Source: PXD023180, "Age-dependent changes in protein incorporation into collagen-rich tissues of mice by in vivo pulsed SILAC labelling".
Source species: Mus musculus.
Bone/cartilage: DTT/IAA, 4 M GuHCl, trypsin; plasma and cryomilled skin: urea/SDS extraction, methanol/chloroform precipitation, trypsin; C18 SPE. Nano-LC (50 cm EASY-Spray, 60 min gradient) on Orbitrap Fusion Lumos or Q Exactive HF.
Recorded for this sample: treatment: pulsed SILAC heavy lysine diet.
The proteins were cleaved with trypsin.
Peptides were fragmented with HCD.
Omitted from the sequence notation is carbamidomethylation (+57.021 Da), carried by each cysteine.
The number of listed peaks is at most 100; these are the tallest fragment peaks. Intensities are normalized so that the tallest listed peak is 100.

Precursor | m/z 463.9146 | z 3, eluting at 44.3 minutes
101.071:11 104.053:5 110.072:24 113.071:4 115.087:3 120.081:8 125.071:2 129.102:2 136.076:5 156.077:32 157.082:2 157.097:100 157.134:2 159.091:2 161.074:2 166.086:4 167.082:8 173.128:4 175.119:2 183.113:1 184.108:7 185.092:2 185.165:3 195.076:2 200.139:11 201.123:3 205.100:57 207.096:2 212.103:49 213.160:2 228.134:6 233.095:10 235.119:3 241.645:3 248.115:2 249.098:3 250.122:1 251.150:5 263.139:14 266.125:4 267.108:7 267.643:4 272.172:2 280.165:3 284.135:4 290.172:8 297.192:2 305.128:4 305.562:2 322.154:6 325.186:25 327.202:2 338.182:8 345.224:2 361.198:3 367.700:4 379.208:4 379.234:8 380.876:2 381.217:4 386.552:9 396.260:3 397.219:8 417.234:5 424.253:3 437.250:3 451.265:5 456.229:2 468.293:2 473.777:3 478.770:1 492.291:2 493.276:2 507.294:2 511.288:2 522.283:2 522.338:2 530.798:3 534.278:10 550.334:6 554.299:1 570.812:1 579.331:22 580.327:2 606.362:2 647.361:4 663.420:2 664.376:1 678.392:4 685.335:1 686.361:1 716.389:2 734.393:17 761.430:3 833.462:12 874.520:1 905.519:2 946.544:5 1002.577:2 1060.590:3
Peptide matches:
1) TMPNLVSLHLQH (0.99)
Modifications: none | Calculated mass: 1388.7235 Da | Error: -1.1 ppm | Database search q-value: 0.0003 | Protein: Chondroadherin (Chad, O55226) | Position in protein: 72-83 | Taxon: Mus musculus | Precursor neutral mass: 1388.722 Da
Explained peaks: 101.071 is immonium Q, 104.053 is immonium M, 110.072 is immonium H, 156.077 is y1, 157.082 is y1 isotope, 205.100 is a2, 233.095 is b2, 266.125 is y2-H2O, 267.108 is y2-NH3, 267.643 is y4++, 284.135 is y2, 325.186 is internal PNL, 327.202 is internal NLV, 338.182 is internal SLH, 367.700 is y6++, 379.208 is y3-H2O, 386.552 is y10+++, 397.219 is y3, 417.234 is y7++, 424.253 is internal PNLV, 437.250 is internal VSLH, 451.265 is internal SLHL, 456.229 is internal MPNL, 473.777 is y8++, 492.291 is internal LHLQ, 511.288 is internal PNLVS, 522.283 is y9-NH3++, 530.798 is y9++, 534.278 is y4, 570.812 is y10-NH3++, 647.361 is y5, 716.389 is y6-H2O, 734.393 is y6, 833.462 is y7, 946.544 is y8, 1060.590 is y9